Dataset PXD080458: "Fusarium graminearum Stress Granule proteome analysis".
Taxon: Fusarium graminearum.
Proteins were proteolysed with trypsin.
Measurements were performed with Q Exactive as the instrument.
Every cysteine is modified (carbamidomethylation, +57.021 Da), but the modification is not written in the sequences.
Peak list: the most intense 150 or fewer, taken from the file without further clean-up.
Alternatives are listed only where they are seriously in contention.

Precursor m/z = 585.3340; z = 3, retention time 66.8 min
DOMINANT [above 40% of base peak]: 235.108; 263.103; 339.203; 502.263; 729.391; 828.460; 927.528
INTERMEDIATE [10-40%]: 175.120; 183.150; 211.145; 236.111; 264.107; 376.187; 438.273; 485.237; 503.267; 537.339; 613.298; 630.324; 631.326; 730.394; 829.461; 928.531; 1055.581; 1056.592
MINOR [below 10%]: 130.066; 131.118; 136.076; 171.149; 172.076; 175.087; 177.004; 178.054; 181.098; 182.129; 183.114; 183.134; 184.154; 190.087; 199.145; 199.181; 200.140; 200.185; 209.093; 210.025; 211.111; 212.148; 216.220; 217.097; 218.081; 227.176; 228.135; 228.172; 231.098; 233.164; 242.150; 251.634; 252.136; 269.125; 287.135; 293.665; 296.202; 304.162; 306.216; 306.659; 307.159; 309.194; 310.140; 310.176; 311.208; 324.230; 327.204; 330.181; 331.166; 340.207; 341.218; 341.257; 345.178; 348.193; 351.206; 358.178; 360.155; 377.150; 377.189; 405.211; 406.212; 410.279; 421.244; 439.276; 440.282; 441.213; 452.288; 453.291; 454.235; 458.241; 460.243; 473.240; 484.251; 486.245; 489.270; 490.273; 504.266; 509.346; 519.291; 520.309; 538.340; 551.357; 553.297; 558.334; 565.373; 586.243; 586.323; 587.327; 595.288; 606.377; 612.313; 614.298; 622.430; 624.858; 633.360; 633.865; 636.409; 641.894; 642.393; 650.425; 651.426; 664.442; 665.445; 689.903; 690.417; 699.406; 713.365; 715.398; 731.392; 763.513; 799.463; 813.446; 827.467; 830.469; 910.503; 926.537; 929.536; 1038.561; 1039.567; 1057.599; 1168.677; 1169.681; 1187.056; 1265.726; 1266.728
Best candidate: DFILPLQVVVQPTER (0.99)
PTMs: none | Precursor mass error: +1.6 ppm | Matched intensity: 88% | Backbone bonds with an ion: 13 of 14 | Residues whose order the peaks leave open: D1-F2
Fragment assignments: y1+ +R = 175.120; y2+ +E = 304.162; y3+ +T = 405.211; y4+ +P = 502.263; y4++ = 251.634; y5+ +Q = 630.324; y6+ +V = 729.391; y7+ +V = 828.460; y8+ +V = 927.528; y9+ +Q = 1055.581; y10+ +L = 1168.677; y11+ +P = 1265.726; y11++ = 633.360; y12++ +L = 689.903; b2+ +DF = 263.103; b3+ +I = 376.187; b4+ +L = 489.270; b6+ +PL = 699.406; b7+ +Q = 827.467; b8+ +V = 926.537; y2-NH3+ = 287.135; y4-H2O+ = 484.251; y4-NH3+ = 485.237; y5-H2O+ = 612.313; y5-NH3+ = 613.298; y5-H2O++ = 306.659; y8-NH3+ = 910.503; y9-NH3+ = 1038.561; y9-H2O++ = 519.291; y11-NH3++ = 624.858; b3-H2O+ = 358.178; a2+ = 235.108; a3+ = 348.193; VV-CO internal = 171.149; LP-CO internal = 183.150; VV internal = 199.145; IL-CO internal = 199.181; QV-CO internal = 200.140; LP internal = 211.145; IL internal = 227.176; QV internal = 228.135; TE internal = 231.098; LQ internal = 242.150; ILP internal = 324.230; QVV internal = 327.204; PLQ internal = 339.203; LQV internal = 341.218; PLQV internal = 438.273; LPLQ internal = 452.288; PLQVV internal = 537.339; PLQVVV internal = 636.409; LP-CO internal iso1 = 184.154; IL-CO internal iso1 = 200.185; LP internal iso1 = 212.148; a2+ iso1 = 236.111; y4++ iso1 = 252.136; b2+ iso1 = 264.107; y5-H2O++ iso1 = 307.159; PLQ internal iso1 = 340.207; b3+ iso1 = 377.189; y3+ iso1 = 406.212; PLQV internal iso1 = 439.276; PLQV internal iso2 = 440.282; LPLQ internal iso1 = 453.291; b4+ iso1 = 490.273; y4+ iso1 = 503.267; y4+ iso2 = 504.266; PLQVV internal iso1 = 538.340; y5-NH3+ iso1 = 614.298; y5+ iso1 = 631.326; y11++ iso1 = 633.865; y6+ iso1 = 730.394; y6+ iso2 = 731.392; y7+ iso1 = 829.461; y7+ iso2 = 830.469; y8+ iso1 = 928.531; y8+ iso2 = 929.536; y9-NH3+ iso1 = 1039.567; y9+ iso1 = 1056.592; y9+ iso2 = 1057.599; y10+ iso1 = 1169.681; y11+ iso1 = 1266.728